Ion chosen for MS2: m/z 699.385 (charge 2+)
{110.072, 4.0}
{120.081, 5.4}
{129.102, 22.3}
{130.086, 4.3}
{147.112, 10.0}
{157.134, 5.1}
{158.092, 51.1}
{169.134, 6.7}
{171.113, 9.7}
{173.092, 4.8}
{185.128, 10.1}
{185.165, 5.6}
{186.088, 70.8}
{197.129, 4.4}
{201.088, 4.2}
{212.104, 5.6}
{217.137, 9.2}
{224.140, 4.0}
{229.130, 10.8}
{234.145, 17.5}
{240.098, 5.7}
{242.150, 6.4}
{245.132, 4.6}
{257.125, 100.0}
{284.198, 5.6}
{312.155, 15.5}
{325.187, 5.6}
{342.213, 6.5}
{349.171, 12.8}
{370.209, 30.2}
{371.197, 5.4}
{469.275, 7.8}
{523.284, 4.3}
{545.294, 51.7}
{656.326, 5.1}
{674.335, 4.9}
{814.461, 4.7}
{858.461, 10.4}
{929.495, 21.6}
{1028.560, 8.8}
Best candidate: (cam)-GAALVAALEPVDSK
Assignment confidence: 0.70
Alternative assignments: n/a
What each peak is: 147.112 (y1); 234.145 (y2); 349.171 (y3); 545.294 (y5); 674.335 (y6); 858.461 (y8); 929.495 (y9); 1028.560 (y10); 186.088 (b2); 257.125 (b3); 370.209 (b4); 469.275 (b5); 129.102 (y1-H2O); 130.086 (y1-NH3); 656.326 (y6-H2O); 158.092 (a2); 229.130 (a3); 342.213 (a4); 157.134 (int(AL-CO)); 169.134 (int(PV-CO)); 171.113 (int(VA)); 185.128 (int(AL)); 197.129 (int(PV)); 242.150 (int(VAA)); 284.198 (int(ALV)); 312.155 (int(PVD))

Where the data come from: Derived from Cupriavidus necator H16. Experimental condition: strain: Re2058/pCB113 (derived from H16); material: promoter pull-down eluate from crude protein extract; medium: mineral salts medium with canola oil and urea; treatment: promoter DNA pull-down. For digestion, trypsin was used. Analysis was carried out on Q Exactive HF. Where isotope peaks gave a fragment's charge, it was converted to its singly charged m/z.